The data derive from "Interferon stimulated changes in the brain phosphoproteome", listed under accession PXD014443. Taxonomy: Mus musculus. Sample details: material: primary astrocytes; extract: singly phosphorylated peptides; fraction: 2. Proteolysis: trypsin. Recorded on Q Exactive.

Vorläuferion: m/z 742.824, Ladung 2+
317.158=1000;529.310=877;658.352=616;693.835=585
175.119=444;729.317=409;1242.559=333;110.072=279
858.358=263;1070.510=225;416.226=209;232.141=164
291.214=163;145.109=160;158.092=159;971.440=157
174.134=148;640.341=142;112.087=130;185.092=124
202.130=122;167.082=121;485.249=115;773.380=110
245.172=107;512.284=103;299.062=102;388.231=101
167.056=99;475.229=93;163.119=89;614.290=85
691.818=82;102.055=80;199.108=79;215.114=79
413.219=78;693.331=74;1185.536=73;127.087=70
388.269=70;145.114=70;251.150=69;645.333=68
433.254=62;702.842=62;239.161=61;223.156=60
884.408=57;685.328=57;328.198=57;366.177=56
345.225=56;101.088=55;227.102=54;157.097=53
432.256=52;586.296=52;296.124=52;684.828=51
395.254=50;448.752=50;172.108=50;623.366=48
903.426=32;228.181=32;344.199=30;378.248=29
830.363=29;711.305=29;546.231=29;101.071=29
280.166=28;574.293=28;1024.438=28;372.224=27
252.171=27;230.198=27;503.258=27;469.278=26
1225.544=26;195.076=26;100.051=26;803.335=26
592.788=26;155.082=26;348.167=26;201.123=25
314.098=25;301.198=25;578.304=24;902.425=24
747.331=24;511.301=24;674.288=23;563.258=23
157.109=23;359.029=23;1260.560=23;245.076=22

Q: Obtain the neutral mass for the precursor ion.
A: Neutral mass = 2 × (m/z − 1.00728) = 1483.633 Da.

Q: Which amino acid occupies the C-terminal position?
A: Arginine, R.

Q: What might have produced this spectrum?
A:
- (+144.10)-GDVS(+79.97)EDEPSLGR (prob. 0.99)

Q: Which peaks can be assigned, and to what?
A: 102.06 imm. E | 112.09 imm. R-NH3 | 145.11 whole tag | 157.10 int(PS-CO) | 157.11 y(1)-H2O | 158.09 y(1)-NH3 | 167.08 int(PS-H2O) | 174.13 a(1) | 175.12 y(1) | 185.09 int(PS) | 199.11 int(EP-CO) | 201.12 int(SL) | 202.13 b(1) | 215.11 y(2)-NH3 | 227.10 int(EP) | 232.14 y(2) | 245.08 int(ED) | 317.16 b(2) | 328.20 y(3)-NH3 | 345.23 y(3) | 388.23 a(3) | 416.23 b(3) | 432.26 y(4) | 485.25 b(4)-H3PO4 | 511.30 y(5)-H2O | 512.28 y(5)-NH3 | 529.31 y(5) | 614.29 b(5)-H3PO4 | 640.34 y(6)-H2O | 658.35 y(6) | 693.84 parent-H3PO4²⁺ | 729.32 b(6)-H3PO4 | 773.38 y(7) | 858.36 b(7)-H3PO4 | 884.41 y(8)-H2O | 902.43 y(8) | 971.44 y(9)-H3PO4 | 1070.51 y(10)-H3PO4 | 1185.54 y(11)-H3PO4